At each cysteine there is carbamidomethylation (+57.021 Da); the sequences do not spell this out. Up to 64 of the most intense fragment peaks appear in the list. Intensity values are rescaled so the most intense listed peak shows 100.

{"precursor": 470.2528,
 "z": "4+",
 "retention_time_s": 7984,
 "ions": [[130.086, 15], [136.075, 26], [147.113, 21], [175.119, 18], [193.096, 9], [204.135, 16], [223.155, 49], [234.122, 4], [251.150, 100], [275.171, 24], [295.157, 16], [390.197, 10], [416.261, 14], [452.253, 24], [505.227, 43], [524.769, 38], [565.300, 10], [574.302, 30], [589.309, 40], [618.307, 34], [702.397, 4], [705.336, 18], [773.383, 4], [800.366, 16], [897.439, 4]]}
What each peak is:
- 251.15: b2
- 223.16: a2
- 505.23: y5
- 524.77: b9²⁺
- 618.31: y6
- 574.30: b10²⁺
- 275.17: y3
- 147.11: y1
- 204.14: y2
- 130.09: y1-NH3
- 390.20: y4
- 565.30: b10-H2O²⁺
Best hit: LHTWARPDAVLLDDAGK
Probability: 99%
Elemental formula: C84H132N24O25 | Precursor mass error: +1.4 ppm | Intensity explained: 67% | From protein: dihydrouracil dehydrogenase (NAD(+)) (pydX, Q88FQ1) | Residues: 329-345 | Species: Pseudomonas putida | Order taken from the database: L1-H2, T3-A9

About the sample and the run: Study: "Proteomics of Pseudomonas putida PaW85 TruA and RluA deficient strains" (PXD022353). This one is from Pseudomonas putida KT2440. Sample details: strain: PaW85 (KT2440 isogenic); material: whole cells; genotype: truA deletion; medium: M9 glucose + casamino acids; time: mid-log phase. Cleavage enzyme: trypsin. Acquisition was done on LTQ Orbitrap XL.